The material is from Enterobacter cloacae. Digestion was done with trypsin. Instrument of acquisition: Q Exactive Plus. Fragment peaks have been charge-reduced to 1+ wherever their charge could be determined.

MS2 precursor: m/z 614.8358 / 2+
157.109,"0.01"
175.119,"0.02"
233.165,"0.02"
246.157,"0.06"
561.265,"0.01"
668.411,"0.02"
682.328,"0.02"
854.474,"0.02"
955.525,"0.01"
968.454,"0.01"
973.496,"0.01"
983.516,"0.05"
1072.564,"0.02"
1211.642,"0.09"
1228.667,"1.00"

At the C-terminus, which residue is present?
It is arginine (R).

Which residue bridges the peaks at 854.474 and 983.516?
Gap 129.042: glutamate (E), residue mass 129.043.

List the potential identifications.
- RVVLAEGEEAR [99%]

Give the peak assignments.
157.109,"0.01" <y1-H2O>
175.119,"0.02" <y1>
233.165,"0.02" <none>
246.157,"0.06" <y2>
561.265,"0.01" <y5>
668.411,"0.02" <b6>
682.328,"0.02" <none>
854.474,"0.02" <b8>
955.525,"0.01" <a9>
968.454,"0.01" <none>
973.496,"0.01" <y9>
983.516,"0.05" <b9>
1072.564,"0.02" <y10>
1211.642,"0.09" <none>
1228.667,"1.00" <p>

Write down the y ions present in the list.
y1, y2, y5, y9 and y10.

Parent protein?
NADP-dependent malic enzyme (DP202_01550, A0A330GL58), residues 444 to 454; number of other genes with the same peptide: 8.